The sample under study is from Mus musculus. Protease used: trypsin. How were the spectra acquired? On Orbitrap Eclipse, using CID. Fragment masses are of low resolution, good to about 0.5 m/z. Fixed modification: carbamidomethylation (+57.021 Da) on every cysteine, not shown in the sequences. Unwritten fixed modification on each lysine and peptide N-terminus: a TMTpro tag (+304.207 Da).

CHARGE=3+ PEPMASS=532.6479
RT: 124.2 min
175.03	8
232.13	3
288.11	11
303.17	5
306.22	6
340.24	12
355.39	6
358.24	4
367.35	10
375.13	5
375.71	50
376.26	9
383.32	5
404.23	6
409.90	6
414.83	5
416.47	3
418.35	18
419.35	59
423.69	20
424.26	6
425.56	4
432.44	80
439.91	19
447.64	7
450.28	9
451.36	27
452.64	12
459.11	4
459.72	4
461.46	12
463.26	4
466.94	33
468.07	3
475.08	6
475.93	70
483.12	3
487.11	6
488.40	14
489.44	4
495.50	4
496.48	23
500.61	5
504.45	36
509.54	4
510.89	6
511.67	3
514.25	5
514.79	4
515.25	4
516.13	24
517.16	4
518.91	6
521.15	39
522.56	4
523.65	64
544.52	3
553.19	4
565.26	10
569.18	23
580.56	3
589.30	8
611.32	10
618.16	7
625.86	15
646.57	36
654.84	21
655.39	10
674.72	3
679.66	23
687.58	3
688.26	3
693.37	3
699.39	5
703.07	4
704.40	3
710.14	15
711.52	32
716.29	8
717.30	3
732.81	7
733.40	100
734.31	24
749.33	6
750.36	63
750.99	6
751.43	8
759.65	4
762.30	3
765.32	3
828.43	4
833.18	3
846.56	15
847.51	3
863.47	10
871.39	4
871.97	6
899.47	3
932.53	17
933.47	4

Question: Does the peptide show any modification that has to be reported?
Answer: The answer is no.

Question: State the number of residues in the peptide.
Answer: Its length is 11 residues.

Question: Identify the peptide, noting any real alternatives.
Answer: FLNALSLNMIR [almost certain]

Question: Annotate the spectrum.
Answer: {"y1": 175.03, "y2": 288.11, "y6(2+)": 367.35, "y3": 419.35, "y7(2+) or b5-18(2+)": 423.69, "b5(2+)": 432.44, "b6-18(2+)": 466.94, "b6(2+)": 475.93, "b7-18(2+)": 523.65, "b2": 565.26, "y5": 646.57, "b9(2+)": 654.84, "b3": 679.66, "b10(2+)": 711.52, "y6": 733.40, "y6 isotope": 734.31, "b4": 750.36, "y7": 846.56, "y7 isotope": 847.51, "b5": 863.47}

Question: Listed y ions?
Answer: y1, y2, y3, y5, y6 and y7.

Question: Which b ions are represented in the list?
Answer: b2, b3, b4, b5, b6, b9 and b10.

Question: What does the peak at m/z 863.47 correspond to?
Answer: The ion observed at m/z 863.47 is b5. It represents the first 5 residues (FLNAL), charge 1+.